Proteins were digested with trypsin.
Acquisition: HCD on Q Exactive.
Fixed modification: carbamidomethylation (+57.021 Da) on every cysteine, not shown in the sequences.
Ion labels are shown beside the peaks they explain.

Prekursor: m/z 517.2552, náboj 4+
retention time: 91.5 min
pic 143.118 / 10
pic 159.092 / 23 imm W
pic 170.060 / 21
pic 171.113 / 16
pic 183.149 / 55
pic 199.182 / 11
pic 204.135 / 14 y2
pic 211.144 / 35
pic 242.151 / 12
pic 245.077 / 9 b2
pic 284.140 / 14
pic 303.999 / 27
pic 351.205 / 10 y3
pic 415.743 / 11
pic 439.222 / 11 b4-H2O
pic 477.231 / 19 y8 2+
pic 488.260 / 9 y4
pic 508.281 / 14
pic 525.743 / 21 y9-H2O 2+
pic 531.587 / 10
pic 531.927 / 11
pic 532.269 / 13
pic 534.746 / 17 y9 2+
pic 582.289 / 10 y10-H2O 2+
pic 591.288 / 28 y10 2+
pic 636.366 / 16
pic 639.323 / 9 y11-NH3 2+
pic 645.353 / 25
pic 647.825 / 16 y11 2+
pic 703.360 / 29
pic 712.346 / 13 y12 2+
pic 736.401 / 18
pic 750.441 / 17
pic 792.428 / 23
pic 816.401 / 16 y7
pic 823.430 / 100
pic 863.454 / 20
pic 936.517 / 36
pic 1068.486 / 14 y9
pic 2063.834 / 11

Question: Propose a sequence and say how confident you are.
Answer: EDVIWELLN(deam)HAQEHFGK [99%]

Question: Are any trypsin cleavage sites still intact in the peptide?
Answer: There are none.

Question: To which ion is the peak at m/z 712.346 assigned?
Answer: The ion at m/z 712.346 is y12 2+, corresponding to the last 12 residues (ELLNHAQEHFGK), charge 2+.